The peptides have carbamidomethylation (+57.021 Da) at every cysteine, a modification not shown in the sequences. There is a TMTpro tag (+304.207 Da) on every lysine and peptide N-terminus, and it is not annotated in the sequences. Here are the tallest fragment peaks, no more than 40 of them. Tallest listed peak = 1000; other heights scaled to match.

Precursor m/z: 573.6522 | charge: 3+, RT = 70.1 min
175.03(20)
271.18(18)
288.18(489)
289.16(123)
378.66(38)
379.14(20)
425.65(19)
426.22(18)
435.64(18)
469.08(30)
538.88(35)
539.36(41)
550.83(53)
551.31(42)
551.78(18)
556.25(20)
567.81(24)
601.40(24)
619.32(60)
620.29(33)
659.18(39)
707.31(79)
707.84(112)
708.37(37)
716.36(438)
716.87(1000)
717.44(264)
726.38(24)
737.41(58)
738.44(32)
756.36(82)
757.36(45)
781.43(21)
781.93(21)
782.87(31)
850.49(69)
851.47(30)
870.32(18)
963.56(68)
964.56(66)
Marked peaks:
y1 +R 175.03
y2 +I 288.18
y5 +TDD 619.32
y6 +H 756.36
y6²⁺ 378.66
b4 737.41
b5 +L 850.49
b6 +L 963.56
b7²⁺ +H 550.83
b10²⁺ +TDD 716.87
b10-H2O²⁺ or b10-NH3²⁺ 707.84
b4 M+1 738.44
y6 M+1 757.36
Matches: {"TSPFLLHTDDIR": "99%"}
Modified residues: only the fixed ones
Theoretical neutral mass: 1717.9324 Da
Error: +1.4 ppm
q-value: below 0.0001
Protein match: carbonic anhydrase (KY5_2073, A0A291Q5S9)
Protein positions: 157-168
Taxon: Streptomyces formicae
Measured neutral mass: 1717.935 Da

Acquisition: The sample material stems from Streptomyces formicae. The sample: material: whole-cell biomass; medium: SFM agar; time: 5 days growth. Enzyme: trypsin. Fragment spectra were generated by CID and measured on Orbitrap Eclipse. Fragment m/z values are accurate only to about 0.5.